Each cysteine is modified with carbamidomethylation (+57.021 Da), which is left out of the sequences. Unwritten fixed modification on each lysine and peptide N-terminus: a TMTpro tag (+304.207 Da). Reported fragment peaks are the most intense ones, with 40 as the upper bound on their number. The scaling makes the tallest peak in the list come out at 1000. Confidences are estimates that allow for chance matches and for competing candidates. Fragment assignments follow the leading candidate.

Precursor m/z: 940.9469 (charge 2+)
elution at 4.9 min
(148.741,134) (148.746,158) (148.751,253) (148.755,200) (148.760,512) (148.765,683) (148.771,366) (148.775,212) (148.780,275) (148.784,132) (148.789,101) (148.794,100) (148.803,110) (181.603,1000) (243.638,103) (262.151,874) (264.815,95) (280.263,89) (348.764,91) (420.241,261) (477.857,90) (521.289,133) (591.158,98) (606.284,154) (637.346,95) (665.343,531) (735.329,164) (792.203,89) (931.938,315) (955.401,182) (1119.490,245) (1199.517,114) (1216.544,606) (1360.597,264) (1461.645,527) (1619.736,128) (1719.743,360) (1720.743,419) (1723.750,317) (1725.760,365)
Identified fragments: {"262.151": "y2", "606.284": "y6", "735.329": "y7", "1119.490": "y11", "1216.544": "y12", "1360.597": "y14", "1461.645": "y15", "420.241": "b1", "521.289": "b2", "665.343": "b4", "1619.736": "b14", "1199.517": "y12-NH3", "637.346": "a4", "931.938": "precursor-H2O²⁺"}
Leading candidate: DTGSPPASEEATGDSR - 0.90
Mods: only the fixed ones | Formula: C69[13C]7H122N20[15N]2O33 | Precursor error: +3.8 ppm | Explained intensity: 40% | Bonds covered: 7 of 15 | Protein match: KICSTOR complex protein ITFG2 (Itfg2, Q91WI7) | Protein positions: 216-231 | Measured neutral mass: 1879.879 Da

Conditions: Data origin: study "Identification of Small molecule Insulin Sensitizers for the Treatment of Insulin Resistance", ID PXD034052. The sample comes from Mus musculus. Protein cleavage by trypsin. Acquisition details: instrument Orbitrap Eclipse, fragmentation HCD.